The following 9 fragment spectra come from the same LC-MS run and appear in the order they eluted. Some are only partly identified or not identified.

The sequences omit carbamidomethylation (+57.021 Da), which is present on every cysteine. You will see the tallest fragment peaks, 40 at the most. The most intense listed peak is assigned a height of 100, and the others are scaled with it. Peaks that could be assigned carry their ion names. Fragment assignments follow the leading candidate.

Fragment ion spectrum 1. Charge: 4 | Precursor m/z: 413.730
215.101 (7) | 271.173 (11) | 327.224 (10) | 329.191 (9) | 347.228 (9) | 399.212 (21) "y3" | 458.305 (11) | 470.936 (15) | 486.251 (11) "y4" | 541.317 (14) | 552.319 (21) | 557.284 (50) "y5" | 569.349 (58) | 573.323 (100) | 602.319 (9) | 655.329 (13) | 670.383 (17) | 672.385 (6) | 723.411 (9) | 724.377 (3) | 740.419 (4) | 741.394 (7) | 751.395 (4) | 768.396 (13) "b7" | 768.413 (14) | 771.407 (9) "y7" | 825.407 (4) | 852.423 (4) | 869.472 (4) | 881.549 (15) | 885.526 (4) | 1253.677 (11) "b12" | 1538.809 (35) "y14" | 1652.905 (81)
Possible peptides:
1) IERPGSQITLASHSR 90%
Share of listed intensity explained: 24% | Order not fixed by the main ion series: E2-Q7, T9-L10, H13-R15

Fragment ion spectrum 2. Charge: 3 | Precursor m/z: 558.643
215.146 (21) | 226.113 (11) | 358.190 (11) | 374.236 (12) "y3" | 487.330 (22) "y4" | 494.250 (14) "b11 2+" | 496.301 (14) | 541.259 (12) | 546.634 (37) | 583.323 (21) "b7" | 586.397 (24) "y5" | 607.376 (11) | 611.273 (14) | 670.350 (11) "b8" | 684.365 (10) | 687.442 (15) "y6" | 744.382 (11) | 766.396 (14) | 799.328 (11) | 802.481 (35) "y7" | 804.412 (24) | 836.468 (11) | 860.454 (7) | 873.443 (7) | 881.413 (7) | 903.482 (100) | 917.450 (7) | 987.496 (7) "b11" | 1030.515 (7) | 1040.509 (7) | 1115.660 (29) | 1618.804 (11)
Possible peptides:
1) AAKPGASSTTDTVLLNK 90%
Share of listed intensity explained: 29% | Order not fixed by the main ion series: A1-S7, L15-K17

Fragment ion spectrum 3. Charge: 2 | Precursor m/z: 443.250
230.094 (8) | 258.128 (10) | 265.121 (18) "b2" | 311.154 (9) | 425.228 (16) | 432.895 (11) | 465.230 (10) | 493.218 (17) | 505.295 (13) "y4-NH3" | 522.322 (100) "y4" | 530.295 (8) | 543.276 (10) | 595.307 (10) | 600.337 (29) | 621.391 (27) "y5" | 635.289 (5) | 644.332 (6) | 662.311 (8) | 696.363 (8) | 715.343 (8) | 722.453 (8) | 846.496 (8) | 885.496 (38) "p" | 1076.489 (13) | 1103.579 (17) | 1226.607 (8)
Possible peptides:
1) YTVPHLR 80%

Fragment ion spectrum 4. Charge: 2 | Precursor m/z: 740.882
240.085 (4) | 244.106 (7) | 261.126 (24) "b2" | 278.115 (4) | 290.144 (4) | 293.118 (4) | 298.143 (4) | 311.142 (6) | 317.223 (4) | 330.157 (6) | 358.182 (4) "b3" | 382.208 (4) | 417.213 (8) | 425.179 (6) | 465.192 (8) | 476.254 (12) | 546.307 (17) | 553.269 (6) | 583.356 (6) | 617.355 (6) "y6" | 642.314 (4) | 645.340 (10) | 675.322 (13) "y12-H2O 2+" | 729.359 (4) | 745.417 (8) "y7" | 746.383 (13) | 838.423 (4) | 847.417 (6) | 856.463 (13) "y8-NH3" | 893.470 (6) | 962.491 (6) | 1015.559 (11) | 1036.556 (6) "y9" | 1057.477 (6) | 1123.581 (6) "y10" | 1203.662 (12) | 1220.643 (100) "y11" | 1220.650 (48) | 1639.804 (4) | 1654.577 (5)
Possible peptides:
1) LM(ox)PSYQQAATNLK 90%
Share of listed intensity explained: 42% | Order not fixed by the main ion series: L1-M2, Y5-Q6, A8-K13

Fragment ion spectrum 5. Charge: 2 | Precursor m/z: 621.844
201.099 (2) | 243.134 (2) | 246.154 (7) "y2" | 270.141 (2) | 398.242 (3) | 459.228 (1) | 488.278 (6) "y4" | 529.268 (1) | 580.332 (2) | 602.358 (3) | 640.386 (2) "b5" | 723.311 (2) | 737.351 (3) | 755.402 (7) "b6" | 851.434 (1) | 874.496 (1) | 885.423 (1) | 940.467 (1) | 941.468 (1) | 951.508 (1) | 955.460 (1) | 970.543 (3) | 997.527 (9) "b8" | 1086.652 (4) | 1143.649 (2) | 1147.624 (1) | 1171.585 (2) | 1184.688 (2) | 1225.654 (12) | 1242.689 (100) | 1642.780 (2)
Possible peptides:
1) RLQIEDLEAR 90%
Share of listed intensity explained: 16% | Order not fixed by the main ion series: R1-E5, L7-E8, A9-R10

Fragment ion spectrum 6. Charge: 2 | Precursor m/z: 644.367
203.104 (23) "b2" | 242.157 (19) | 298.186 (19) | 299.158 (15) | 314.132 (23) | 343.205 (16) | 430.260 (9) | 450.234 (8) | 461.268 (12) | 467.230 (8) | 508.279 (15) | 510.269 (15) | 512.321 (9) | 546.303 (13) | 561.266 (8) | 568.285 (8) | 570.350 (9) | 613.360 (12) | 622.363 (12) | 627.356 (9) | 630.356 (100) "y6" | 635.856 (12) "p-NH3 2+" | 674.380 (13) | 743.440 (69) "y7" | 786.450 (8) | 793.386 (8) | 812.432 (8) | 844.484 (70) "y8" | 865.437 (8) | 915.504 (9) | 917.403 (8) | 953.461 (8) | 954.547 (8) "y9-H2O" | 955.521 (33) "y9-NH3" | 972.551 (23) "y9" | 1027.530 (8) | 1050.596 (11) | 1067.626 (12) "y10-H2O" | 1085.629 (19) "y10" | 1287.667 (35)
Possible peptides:
1) TTLQTLPESVAK 90%
Share of listed intensity explained: 51% | Order not fixed by the main ion series: P7-K12

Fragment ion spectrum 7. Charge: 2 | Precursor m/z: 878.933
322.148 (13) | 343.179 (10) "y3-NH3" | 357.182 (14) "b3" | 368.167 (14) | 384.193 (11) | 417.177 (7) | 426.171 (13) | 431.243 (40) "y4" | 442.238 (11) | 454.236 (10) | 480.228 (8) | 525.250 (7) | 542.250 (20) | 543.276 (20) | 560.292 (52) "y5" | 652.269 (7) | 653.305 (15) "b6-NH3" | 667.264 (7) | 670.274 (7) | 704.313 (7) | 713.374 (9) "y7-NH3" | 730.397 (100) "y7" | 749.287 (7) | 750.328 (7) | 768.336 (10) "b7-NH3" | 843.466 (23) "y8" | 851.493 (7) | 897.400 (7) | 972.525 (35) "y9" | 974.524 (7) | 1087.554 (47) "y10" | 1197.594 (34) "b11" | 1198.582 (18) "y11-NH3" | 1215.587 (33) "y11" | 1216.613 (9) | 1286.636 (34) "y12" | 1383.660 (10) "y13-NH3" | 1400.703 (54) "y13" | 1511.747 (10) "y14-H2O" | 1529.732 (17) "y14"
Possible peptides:
1) NLENAQDELGIEAANR 99%
Share of listed intensity explained: 74% | Order not fixed by the main ion series: N1-L2, G10-I11, A13-R16

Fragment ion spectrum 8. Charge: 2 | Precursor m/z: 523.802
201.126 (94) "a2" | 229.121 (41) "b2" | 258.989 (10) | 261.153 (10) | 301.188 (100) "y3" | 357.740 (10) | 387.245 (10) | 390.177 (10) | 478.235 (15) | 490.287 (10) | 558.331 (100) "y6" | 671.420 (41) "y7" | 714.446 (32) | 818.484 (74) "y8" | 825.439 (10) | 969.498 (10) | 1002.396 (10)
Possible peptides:
1) DIFLGSIPGK 90%
Share of listed intensity explained: 77% | Order not fixed by the main ion series: D1-I2, G5-I7, P8-K10

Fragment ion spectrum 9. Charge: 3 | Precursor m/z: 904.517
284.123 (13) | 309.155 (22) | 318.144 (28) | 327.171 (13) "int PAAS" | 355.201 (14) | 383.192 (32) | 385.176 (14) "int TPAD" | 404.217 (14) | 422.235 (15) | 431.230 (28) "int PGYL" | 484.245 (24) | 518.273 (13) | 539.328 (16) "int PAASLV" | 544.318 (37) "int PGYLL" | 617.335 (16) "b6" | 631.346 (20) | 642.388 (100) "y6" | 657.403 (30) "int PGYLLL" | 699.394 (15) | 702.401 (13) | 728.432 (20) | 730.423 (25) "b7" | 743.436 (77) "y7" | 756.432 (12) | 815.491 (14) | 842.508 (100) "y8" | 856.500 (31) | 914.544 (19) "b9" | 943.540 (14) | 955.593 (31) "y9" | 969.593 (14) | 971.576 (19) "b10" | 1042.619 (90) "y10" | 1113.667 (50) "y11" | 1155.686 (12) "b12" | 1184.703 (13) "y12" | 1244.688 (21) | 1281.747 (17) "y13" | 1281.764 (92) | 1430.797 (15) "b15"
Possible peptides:
1) VSPGYLLLAGAIAGM(ox)PAASLVTPADVIK 90%
Share of listed intensity explained: 62% | Order not fixed by the main ion series: V1-L6, L8-A9, A11-I12, A13-M15, P23-K28

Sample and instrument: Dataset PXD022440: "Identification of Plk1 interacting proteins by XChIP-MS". Sample organism: Xenopus laevis. The study asks which chromatin-bound and nuclear proteins interact with Polo-like kinase 1 during unperturbed DNA replication in Xenopus egg extracts. Sperm nuclei replicated in extract for 15 or 60 minutes were cross-linked, their chromatin was sheared, and it was immunoprecipitated with anti-Plk1 or pre-immune control serum before shotgun proteomics. Conditions of this sample: material: chromatin immunoprecipitate from sperm nuclei replicated in egg extract; extract: formaldehyde cross-linked chromatin immunoprecipitation, in-gel tryptic digest. enzyme=trypsin. The instrument in this experiment was TripleTOF 4600.